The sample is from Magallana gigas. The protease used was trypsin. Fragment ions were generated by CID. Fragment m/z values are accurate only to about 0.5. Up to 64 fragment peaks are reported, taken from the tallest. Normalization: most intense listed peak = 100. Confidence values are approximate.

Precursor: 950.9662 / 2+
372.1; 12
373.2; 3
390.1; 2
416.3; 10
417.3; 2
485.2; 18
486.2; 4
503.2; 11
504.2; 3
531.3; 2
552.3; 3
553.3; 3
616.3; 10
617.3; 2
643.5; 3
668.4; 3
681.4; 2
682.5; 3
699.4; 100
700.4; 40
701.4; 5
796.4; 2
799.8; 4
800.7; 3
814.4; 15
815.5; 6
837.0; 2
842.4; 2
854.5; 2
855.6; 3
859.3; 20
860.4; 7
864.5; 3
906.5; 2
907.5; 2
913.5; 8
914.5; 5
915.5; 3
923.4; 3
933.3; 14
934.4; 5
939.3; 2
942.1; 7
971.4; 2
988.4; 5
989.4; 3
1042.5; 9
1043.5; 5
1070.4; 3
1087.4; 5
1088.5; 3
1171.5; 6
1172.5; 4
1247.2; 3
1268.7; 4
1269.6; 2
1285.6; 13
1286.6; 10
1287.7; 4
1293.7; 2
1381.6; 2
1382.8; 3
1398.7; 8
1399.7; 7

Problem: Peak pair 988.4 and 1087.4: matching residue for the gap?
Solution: gap=99.0; residue=valine (V); residue mass=99.1

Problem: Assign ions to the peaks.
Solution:
mz,ion
416.3,y3
531.3,y4
699.4,y6
814.4,y7
913.5,y8
1042.5,y9
1171.5,y10
1285.6,y11
1398.7,y12
390.1,b3
503.2,b4
616.3,b5
859.3,b7
988.4,b8
1087.4,b9
681.4,y6-18
682.5,y6-17
796.4,y7-18
1381.6,y12-17
372.1,b3-18
485.2,b4-18
842.4,b7-17
971.4,b8-17
1070.4,b9-17
942.1,p-18^2+
373.2,b3-18 M+1
417.3,y3 M+1
504.2,b4 M+1
617.3,b5 M+1
700.4,y6 M+1
815.5,y7 M+1
860.4,b7 M+1
914.5,y8 M+1
989.4,b8 M+1
1043.5,y9 M+1
1088.5,b9 M+1
1172.5,y10 M+1
1286.6,y11 M+1
1399.7,y12 M+1

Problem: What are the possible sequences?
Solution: [Acetyl]-MESILNEEVDPADLKR (99%)

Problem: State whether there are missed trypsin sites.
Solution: 1; cleavage was missed after K15.

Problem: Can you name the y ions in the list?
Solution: y3, y4, y6, y7, y8, y9, y10, y11 and y12.

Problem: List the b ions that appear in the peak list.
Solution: b3, b4, b5, b7, b8 and b9.

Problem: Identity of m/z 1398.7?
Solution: mz=1398.7; ion=y12; description=the last 12 residues (LNEEVDPADLKR), charge 1+